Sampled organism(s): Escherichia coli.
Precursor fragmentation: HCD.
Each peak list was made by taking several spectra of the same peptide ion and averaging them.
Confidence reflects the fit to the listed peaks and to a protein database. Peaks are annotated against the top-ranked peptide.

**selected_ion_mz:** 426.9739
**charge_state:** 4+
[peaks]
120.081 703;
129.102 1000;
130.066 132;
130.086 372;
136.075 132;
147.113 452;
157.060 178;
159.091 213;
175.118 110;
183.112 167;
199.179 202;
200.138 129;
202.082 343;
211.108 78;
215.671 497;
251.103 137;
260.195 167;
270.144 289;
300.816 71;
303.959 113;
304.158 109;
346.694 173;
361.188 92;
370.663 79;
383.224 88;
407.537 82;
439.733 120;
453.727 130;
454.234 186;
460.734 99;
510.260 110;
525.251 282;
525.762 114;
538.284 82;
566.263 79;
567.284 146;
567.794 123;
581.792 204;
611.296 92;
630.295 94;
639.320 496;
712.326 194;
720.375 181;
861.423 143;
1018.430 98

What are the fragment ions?
147.113 [y1 +K], 260.195 [y2 +L], 538.284 [y4 +FM], 861.423 [y7 +GHE], 567.284 [y10^2 +SGK], 407.537 [y11^3 +S], 639.320 [y12^2 +G], 202.082 [b2 +SN], 129.102 [y1-H2O], 130.086 [y1-NH3], 630.295 [y12-H2O^2], 120.081 [imm F], 567.794 [y10^2 iso1]

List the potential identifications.
1. SNLLGSSGKGHEFMLK	near certain, 99%

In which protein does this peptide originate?
Respiratory nitrate reductase 1 alpha chain (narG, P09152), residues 715 to 730.

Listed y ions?
y1, y2, y4, y7, y10, y11 and y12.